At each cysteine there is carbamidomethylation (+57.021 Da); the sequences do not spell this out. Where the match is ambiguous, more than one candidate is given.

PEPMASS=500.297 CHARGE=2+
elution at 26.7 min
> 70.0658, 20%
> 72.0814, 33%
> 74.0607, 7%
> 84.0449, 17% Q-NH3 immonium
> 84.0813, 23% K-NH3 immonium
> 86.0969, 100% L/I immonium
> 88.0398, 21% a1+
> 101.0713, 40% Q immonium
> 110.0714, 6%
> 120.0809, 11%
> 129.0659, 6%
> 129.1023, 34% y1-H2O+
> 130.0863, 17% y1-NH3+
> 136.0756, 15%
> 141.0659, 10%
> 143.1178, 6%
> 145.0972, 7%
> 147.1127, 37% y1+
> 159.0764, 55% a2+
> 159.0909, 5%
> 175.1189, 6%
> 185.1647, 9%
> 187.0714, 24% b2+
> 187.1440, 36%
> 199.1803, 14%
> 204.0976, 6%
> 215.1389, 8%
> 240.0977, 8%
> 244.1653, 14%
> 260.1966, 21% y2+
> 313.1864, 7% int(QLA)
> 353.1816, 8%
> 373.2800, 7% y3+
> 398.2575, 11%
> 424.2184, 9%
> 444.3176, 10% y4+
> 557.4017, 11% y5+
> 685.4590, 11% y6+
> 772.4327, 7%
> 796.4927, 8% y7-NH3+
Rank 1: DAQQLAIIK
Probability: 0.99
Runners-up: none
Molecular formula: C44H78N12O14; Calculated mass: 998.5760 Da; Bonds covered: 7 of 8; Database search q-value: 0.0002; Protein's organism: Roseburia intestinalis

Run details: The material is from Roseburia intestinalis L1-82. The sample: strain: L1-82; genome: PRJNA30005; medium: YCFA with 0.5% acetylated galactoglucomannan; time: mid-exponential phase. Proteins were cut into peptides with trypsin. How were the spectra acquired? On Q Exactive, using HCD.